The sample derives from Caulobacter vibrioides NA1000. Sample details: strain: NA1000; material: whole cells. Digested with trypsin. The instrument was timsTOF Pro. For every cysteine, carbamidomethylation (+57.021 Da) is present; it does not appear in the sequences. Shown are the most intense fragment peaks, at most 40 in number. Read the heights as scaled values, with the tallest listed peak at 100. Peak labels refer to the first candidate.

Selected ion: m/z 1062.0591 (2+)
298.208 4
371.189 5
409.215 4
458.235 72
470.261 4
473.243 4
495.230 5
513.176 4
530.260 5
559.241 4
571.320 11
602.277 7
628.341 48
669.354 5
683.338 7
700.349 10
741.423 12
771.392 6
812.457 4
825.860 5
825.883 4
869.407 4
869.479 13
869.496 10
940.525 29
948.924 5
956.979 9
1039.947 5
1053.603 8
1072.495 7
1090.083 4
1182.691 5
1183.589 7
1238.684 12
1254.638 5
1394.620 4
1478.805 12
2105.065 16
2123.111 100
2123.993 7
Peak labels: 458.235 [y4]; 571.320 [y5 +L]; 628.341 [y6 +G]; 741.423 [y7 +L]; 812.457 [y8 +A]; 869.479 [y9 +G]; 940.525 [y10 +A]; 1053.603 [y11 +I]; 1238.684 [y14 +GGA]; 470.261 [b5]; 700.349 [b7 +TE]; 771.392 [b8 +A]; 1183.589 [b13]; 1254.638 [b14 +A]; 2123.111 [parent]
Sequence: LVADATEANGGAIAGALGLPADR (near certain)
Theoretical neutral mass: 2122.1018 Da
Intensity explained: 69%
Backbone bonds with an ion: 12 of 22
Measured neutral mass: 2122.104 Da
Order not shown by the fragments: L1-A5, T6-E7, G10-A12, P20-R23